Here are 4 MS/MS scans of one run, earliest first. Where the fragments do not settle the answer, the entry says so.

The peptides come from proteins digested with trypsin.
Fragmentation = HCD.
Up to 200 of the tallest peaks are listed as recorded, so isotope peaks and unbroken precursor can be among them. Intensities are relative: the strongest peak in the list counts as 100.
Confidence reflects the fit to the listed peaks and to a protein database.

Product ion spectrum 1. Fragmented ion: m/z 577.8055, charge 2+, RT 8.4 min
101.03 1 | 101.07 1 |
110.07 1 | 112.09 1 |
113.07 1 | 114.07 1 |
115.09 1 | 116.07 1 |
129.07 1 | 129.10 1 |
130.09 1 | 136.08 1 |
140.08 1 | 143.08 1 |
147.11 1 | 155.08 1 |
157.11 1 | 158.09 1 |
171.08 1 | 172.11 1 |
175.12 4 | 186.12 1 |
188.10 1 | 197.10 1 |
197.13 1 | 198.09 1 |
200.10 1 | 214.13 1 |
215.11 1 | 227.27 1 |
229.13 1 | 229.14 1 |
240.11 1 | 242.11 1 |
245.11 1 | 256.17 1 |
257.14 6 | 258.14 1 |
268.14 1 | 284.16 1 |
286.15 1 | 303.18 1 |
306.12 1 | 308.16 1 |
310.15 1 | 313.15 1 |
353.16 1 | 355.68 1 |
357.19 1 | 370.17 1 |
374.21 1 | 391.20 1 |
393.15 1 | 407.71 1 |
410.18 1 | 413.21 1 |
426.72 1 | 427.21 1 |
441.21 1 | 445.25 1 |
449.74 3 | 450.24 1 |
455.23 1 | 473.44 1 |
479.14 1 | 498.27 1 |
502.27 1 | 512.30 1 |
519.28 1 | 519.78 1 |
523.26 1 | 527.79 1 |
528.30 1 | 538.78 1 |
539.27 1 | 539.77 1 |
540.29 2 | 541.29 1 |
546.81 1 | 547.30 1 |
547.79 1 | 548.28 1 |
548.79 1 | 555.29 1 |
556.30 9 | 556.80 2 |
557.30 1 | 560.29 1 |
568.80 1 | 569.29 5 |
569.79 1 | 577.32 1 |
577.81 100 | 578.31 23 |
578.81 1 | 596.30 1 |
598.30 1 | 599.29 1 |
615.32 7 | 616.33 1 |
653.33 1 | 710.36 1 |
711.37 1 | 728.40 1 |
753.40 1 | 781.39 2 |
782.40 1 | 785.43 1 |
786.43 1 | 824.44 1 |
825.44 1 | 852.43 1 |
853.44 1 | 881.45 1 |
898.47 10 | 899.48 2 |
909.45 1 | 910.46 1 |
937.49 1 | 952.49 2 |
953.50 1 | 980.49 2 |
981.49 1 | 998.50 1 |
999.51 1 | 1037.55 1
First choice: RGVT[-18.0106]QEQAQR
Confidence in the match: tentative, 55%
Competing matches: RGVTQE[-18.0106]QAQR, speculative, 30%; anything else, speculative, 15%
The fragments leave the site open.
Measured neutral mass: 1153.596 Da
Peak identities for the first candidate:
175.12,y1
303.18,y2
374.21,y3
502.27,y4
998.50,y9
214.13,b2
781.39,b7
391.20,b7 2+
852.43,b8
426.72,b8 2+
980.49,b9
157.11,y1-H2O
158.09,y1-NH3
286.15,y2-NH3
357.19,y3-NH3
197.10,b2-NH3
753.40,a7
824.44,a8
952.49,a9
568.80,precursor-H2O 2+
569.29,precursor-NH3 2+
577.81,precursor 2+
101.07,Q immonium
112.09,R-NH3 immonium
569.79,precursor-NH3 2+ M+1
578.31,precursor 2+ M+1
578.81,precursor 2+ M+2
782.40,b7 M+1
825.44,a8 M+1
853.44,b8 M+1
953.50,a9 M+1
981.49,b9 M+1
999.51,y9 M+1

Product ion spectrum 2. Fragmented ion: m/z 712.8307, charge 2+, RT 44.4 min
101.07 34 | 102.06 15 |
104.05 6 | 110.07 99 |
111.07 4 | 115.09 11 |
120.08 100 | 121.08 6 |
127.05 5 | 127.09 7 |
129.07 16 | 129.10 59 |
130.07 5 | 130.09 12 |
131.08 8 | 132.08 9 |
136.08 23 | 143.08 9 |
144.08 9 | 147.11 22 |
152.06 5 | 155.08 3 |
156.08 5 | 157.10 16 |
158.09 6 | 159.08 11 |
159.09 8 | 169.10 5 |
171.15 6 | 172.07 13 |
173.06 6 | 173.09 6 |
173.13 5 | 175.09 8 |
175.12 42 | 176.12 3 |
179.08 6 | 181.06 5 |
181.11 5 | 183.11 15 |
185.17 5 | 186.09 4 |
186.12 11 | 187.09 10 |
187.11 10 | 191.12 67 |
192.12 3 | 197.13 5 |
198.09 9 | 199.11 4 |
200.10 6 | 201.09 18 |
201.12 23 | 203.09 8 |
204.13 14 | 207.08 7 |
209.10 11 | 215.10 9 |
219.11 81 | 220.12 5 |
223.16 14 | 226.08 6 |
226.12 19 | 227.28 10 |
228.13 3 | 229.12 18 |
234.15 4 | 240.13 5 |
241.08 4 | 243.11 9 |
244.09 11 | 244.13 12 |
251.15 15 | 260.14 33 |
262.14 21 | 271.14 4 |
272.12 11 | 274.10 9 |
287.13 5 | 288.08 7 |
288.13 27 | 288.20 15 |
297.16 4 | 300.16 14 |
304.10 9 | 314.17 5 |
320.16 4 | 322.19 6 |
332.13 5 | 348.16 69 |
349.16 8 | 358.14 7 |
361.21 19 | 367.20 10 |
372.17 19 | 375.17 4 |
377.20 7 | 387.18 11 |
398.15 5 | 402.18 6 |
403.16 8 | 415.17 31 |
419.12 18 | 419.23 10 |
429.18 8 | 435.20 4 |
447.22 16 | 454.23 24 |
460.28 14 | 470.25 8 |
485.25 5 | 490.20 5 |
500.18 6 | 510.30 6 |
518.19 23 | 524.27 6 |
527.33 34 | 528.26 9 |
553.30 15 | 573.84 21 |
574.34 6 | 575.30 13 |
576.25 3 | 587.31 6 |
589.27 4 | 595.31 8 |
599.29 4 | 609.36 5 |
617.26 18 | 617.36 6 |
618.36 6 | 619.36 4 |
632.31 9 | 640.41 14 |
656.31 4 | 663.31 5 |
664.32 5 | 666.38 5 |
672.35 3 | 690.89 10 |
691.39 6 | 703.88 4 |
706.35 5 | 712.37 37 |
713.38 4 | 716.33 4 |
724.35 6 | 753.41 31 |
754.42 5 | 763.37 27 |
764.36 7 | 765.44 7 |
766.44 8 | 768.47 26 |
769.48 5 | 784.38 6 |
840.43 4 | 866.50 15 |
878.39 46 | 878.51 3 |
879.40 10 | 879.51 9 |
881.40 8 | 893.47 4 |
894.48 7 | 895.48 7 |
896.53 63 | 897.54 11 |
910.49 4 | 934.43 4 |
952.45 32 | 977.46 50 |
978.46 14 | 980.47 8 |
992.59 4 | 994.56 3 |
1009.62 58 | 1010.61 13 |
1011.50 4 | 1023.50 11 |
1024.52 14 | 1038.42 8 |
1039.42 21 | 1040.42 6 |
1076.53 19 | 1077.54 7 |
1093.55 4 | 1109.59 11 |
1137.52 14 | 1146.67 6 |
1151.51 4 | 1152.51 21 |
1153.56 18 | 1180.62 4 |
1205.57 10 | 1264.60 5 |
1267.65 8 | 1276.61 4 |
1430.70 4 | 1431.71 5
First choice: TWNAPMEAFTEK
Confidence in the match: fair, 65%
Competing matches: anything else, speculative, 35%
Measured neutral mass: 1423.647 Da
Peak identities:
147.11,y1
377.20,y3
524.27,y4
595.31,y5
724.35,y6
952.45,y8
1137.52,y10
288.13,b2
402.18,b3
129.10,y1-H2O
130.09,y1-NH3
706.35,y6-H2O
934.43,y8-H2O
260.14,a2
102.06,E immonium
104.05,M immonium
120.08,F immonium
159.09,W immonium
121.08,F immonium M+1

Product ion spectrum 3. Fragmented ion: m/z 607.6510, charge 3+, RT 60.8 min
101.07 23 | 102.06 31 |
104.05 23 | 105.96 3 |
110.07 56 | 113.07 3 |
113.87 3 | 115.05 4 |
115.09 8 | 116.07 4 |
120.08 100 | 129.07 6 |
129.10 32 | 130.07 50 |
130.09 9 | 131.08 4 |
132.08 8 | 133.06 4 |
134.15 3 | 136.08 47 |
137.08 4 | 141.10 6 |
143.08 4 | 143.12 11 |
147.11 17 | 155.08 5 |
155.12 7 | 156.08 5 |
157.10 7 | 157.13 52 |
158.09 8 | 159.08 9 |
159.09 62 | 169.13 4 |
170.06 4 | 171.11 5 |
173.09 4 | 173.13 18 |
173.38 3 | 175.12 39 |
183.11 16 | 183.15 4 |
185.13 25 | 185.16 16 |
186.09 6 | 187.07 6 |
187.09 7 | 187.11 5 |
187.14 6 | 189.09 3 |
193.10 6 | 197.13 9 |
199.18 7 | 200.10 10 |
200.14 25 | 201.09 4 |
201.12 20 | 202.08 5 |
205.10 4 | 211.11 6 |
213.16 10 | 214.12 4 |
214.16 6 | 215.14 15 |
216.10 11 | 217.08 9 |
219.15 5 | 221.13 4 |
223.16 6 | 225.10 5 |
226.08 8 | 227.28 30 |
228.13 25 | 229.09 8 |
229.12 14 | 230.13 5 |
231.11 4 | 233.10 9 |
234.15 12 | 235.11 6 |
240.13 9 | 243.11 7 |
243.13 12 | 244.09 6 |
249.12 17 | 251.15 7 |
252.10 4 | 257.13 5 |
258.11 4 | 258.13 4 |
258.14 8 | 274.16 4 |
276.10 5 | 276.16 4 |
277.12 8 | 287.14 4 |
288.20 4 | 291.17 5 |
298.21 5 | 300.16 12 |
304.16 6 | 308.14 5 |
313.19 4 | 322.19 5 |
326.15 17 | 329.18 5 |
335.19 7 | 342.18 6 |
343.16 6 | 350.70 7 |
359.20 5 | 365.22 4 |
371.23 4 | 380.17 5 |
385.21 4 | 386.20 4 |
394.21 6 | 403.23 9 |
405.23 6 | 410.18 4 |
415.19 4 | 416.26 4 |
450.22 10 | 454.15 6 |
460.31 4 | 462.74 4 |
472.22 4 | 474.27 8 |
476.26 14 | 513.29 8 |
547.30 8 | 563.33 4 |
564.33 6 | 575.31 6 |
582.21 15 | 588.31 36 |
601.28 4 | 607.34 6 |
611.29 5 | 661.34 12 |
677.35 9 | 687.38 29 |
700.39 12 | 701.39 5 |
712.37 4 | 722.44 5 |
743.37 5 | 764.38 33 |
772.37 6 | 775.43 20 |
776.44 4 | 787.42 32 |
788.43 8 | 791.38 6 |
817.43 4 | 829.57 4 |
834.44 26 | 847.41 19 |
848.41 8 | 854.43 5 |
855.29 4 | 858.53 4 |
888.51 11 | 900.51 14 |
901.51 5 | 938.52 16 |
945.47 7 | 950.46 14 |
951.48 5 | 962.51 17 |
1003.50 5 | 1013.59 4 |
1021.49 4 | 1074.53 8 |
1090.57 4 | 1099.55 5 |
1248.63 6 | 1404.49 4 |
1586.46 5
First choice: AILSGMSAQQFVNAVER
Confidence in the match: firm, 99%
Modifications: none
Error: +3.3 ppm
Cleavages seen: 12 of 16
Measured neutral mass: 1819.931 Da
Order not fixed by the main ion series: A1-I2, S4-M6, S7-A8
Peak identities:
175.12,y1
304.16,y2
403.23,y3
474.27,y4
588.31,y5
687.38,y6
834.44,y7
962.51,y8
1090.57,y9
1248.63,y11
185.13,b2
298.21,b3
158.09,y1-NH3
287.14,y2-NH3
386.20,y3-NH3
945.47,y8-NH3
157.13,a2
240.13,int LSG-H2O
258.14,int LSG
276.10,int SGM
300.16,int AVE
371.23,int ILSG
415.19,int SAQQ
101.07,Q immonium
102.06,E immonium
104.05,M immonium
120.08,F immonium

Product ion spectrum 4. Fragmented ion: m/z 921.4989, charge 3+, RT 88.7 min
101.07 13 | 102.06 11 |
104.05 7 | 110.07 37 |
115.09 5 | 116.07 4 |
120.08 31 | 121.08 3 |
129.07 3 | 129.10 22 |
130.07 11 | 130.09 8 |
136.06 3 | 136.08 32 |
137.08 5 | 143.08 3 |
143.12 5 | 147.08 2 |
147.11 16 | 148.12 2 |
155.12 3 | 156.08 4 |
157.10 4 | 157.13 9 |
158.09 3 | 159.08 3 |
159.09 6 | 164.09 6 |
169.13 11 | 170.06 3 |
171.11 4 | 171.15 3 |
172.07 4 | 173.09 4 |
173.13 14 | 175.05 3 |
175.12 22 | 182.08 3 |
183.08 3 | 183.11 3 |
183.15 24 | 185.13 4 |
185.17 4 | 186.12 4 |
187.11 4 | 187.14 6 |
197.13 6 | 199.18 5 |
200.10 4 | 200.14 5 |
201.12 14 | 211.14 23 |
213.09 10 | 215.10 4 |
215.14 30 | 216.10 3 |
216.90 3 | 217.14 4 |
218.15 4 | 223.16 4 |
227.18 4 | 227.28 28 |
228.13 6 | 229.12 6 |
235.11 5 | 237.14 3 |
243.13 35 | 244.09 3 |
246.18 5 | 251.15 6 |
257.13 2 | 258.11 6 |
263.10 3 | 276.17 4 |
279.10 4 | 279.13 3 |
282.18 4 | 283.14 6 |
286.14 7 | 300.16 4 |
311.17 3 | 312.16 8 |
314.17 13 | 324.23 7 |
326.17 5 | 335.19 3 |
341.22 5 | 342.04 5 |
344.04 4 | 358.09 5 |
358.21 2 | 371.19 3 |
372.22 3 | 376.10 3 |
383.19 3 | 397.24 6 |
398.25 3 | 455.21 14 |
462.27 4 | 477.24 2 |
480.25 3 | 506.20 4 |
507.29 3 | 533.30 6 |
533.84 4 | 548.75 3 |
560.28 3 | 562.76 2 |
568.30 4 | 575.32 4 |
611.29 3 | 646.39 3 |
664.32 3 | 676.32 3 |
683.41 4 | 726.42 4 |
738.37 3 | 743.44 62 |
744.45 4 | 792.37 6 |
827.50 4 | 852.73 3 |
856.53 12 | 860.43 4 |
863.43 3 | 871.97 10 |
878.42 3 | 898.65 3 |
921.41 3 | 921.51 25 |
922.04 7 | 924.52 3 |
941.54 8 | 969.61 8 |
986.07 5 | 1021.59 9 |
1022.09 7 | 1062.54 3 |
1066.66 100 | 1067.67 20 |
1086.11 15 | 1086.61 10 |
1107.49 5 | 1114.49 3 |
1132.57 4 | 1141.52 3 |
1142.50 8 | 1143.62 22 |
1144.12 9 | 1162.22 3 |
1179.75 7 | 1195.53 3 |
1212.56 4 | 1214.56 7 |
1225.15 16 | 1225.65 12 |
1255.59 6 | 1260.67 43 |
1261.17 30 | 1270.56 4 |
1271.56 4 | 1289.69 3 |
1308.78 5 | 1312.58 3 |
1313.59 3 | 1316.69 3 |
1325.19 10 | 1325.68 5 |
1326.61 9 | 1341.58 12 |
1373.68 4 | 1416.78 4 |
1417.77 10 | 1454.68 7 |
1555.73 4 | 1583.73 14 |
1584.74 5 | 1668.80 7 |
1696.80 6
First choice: unknown
Measured neutral mass: 2761.475 Da